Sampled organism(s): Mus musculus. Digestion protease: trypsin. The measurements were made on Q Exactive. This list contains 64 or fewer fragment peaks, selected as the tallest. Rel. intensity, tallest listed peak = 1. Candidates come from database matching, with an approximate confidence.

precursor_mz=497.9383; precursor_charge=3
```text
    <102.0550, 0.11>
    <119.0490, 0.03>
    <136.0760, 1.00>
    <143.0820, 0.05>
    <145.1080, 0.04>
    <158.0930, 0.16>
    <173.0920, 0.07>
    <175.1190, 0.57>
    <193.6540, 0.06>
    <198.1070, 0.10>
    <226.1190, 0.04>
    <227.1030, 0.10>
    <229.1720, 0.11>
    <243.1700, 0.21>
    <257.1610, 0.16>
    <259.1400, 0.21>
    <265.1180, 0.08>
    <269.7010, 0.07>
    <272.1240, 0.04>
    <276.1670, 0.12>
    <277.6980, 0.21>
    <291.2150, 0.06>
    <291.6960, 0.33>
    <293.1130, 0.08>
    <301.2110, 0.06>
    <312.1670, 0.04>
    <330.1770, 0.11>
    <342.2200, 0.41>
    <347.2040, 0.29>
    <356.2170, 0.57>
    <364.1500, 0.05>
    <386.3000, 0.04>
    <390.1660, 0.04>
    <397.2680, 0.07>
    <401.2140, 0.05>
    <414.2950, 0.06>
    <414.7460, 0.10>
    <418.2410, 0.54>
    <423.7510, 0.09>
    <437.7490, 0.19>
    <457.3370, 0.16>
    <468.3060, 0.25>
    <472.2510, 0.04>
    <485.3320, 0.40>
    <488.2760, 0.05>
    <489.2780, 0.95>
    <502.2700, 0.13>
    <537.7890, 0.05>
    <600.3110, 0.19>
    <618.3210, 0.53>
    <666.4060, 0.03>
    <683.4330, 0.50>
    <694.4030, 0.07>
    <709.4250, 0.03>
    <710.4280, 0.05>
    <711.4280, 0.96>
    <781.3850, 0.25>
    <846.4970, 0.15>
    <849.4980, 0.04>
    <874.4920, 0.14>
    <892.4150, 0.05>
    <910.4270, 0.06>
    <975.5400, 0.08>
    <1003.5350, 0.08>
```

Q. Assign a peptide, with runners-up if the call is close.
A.
1) [iTRAQ4plex]-RLAPEYEAAATR: 0.99

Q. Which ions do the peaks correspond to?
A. 102.0550 immonium E, 136.0760 immonium Y, 143.0820 internal-AA, 145.1080 intact tag, 158.0930 y1-NH3, 173.0920 internal-AT, 175.1190 y1, 227.1030 internal-PE, 243.1700 b3(2+), 259.1400 y2-NH3, 265.1180 internal-EY-CO, 272.1240 internal-EAA, 276.1670 y2, 291.6960 b4(2+), 293.1130 internal-EY, 301.2110 b1, 330.1770 y3-NH3, 347.2040 y3, 356.2170 b5(2+), 364.1500 internal-YEA, 386.3000 a2, 390.1660 internal-PEY, 397.2680 b2-NH3, 401.2140 y4-NH3, 414.2950 b2, 418.2410 y4, 437.7490 b6(2+), 457.3370 a3, 468.3060 b3-NH3, 472.2510 y5-NH3, 485.3320 b3, 489.2780 y5, 502.2700 b7(2+), 537.7890 b8(2+), 600.3110 y6-H2O, 618.3210 y6, 683.4330 a5, 694.4030 b5-NH3, 711.4280 b5, 781.3850 y7, 846.4970 a6, 874.4920 b6, 892.4150 y8-H2O, 910.4270 y8, 975.5400 a7, 1003.5350 b7

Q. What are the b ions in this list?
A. b1, b2, b3, b4, b5, b6, b7 and b8.

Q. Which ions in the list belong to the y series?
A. y1, y2, y3, y4, y5, y6, y7 and y8.

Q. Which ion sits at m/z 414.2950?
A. At m/z 414.2950 the ion is b2, which denotes the first 2 residues (RL), charge 1+.